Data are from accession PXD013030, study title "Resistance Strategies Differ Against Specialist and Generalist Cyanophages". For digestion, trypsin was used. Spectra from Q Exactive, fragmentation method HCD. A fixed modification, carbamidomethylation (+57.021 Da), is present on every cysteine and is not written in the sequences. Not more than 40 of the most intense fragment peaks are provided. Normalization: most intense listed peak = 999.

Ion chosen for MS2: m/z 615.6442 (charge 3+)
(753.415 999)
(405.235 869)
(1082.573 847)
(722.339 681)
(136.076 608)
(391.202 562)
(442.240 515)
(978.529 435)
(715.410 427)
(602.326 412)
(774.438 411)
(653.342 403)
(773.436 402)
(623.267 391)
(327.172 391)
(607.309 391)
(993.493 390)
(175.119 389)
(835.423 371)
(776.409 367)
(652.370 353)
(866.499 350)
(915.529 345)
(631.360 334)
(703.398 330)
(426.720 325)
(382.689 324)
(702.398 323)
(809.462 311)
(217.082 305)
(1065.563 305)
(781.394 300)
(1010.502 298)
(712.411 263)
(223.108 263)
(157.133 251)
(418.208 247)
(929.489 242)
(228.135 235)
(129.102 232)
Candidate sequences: {"GRLDPNQASALVDDVM(ox)K": 0.90}
Modified residues: oxidation on M16; Chemical formula: C76H129N23O28S; Mass error: +0.5 ppm; Matched intensity: 34%; Bonds covered: 7 of 16; Measured neutral mass: 1843.911 Da; Order taken from the database: G1-D4, P5-N6, S9-A10, D13-K17
Peak labels: 129.102 -> y1-18 | 327.172 -> b6^2 | 382.689 -> b7-17^2 | 391.202 -> b7^2 | 426.720 -> b8^2 | 442.240 -> b4 | 623.267 -> y5 | 653.342 -> b6 | 722.339 -> y6 | 781.394 -> b7 | 835.423 -> y7 | 929.489 -> y9-64 | 993.493 -> y9 | 1010.502 -> b10